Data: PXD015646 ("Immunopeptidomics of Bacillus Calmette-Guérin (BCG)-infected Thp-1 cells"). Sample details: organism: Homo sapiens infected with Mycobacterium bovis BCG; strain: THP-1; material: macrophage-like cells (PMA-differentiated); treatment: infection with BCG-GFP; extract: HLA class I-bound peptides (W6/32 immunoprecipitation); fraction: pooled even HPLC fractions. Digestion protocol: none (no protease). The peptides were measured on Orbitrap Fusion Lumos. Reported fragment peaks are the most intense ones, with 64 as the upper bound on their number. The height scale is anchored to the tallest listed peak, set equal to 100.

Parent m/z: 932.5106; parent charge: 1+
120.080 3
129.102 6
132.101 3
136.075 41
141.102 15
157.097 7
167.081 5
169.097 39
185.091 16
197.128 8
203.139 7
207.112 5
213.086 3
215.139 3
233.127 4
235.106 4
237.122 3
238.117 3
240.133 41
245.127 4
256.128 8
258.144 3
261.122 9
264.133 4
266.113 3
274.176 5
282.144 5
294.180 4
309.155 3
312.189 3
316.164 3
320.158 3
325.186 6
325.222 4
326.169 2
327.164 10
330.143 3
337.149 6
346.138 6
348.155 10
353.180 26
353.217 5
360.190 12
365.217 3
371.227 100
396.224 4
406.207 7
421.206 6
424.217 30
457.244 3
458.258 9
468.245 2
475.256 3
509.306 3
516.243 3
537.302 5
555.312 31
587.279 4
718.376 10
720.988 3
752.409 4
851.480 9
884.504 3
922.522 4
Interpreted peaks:
371.227  y(4)
240.133  internal-PAA
136.075  immonium Y
555.312  y(6)
424.217  internal-PSPAA
353.180  internal-PSPA
718.376  y(7)
327.164  internal-SPAA
348.155  internal-YPS
458.258  y(5)
256.128  internal-SPA
203.139  y(2)
274.176  y(3)
537.302  y(6)-H2O
282.144  internal-PSP
353.217  y(4)-H2O
264.133  internal-PSP-H2O
475.256  b(4)
330.143  internal-YPS-H2O
238.117  internal-SPA-H2O
215.139  b(2)
457.244  b(4)-H2O
132.101  y(1)
ID: LTYPSPAAL
How sure: confident
Other possibilities: none
Modifications: none; Calculated monoisotopic mass: 931.5015 Da; Precursor mass error: +2.0 ppm; Explained intensity: 60%; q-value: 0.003; Measured neutral mass: 931.503 Da; Residues whose order the peaks leave open: L1-T2